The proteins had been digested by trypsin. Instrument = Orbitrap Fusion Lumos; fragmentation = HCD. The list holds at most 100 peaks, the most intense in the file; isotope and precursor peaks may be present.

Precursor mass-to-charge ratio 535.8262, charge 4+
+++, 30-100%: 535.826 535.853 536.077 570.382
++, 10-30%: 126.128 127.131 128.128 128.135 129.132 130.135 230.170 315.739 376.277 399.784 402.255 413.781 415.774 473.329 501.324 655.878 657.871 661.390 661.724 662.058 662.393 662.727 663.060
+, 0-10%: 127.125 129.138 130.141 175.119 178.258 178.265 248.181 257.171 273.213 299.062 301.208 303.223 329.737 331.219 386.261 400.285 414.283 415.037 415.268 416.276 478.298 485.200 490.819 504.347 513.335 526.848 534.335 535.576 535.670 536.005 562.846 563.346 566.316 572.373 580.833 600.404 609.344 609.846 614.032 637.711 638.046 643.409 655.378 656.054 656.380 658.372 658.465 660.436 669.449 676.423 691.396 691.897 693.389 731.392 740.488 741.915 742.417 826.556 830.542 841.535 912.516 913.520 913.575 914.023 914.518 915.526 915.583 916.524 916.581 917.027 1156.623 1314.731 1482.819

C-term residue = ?
Arginine, R.

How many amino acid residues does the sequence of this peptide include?
It contains 16 residues.

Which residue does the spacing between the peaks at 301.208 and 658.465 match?
The gap amounts to 357.257; the matching residue is lysine (K) with a TMT 6/10/11-plex tag at residue mass 357.258.

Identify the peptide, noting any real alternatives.
[TMT6plex]-AK[TMT6plex]PAPGSGADAVAGK[TMT6plex]R (prob. 99%)

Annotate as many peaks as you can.
reporter = 126.128, reporter = 127.125, reporter = 127.131, reporter = 128.128, reporter = 128.135, reporter = 129.132, reporter = 129.138, reporter = 130.135, reporter = 130.141, y(1) = 175.119, whole tag = 230.170, a(1) = 273.213, b(1) = 301.208, b(2)²⁺ = 329.737, b(4)²⁺ = 413.781, b(4)²⁺+i = 414.283, y(6)²⁺ = 415.774, y(6)²⁺+i = 416.276, int(PGSGAD) = 485.200, b(6)²⁺ = 490.819, precursor⁴⁺ = 535.826, precursor⁴⁺+i = 536.077, b(8)²⁺ = 562.846, b(8)²⁺+i = 563.346, y(3)-NH3 = 572.373, y(10)²⁺ = 580.833, y(11)²⁺ = 609.344, y(11)²⁺+i = 609.846, y(15)³⁺ = 614.032, y(4)-NH3 = 643.409, b(10)²⁺ = 655.878, b(10)²⁺+i = 656.380, y(12)²⁺ = 657.871, y(12)²⁺+i = 658.372, b(2) = 658.465, y(4) = 660.436, b(11)²⁺ = 691.396, b(11)²⁺+i = 691.897, y(13)²⁺ = 693.389, y(14)²⁺ = 741.915, y(14)²⁺+i = 742.417, b(4) = 826.556, y(6) = 830.542, y(12) = 1314.731, y(14) = 1482.819

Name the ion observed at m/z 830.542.
m/z 830.542 represents y(6), namely the last 6 residues (AVAGKR), charge 1+.

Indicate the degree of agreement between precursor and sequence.
By calculation the m/z is 535.8256, which means an error of +1.1 ppm.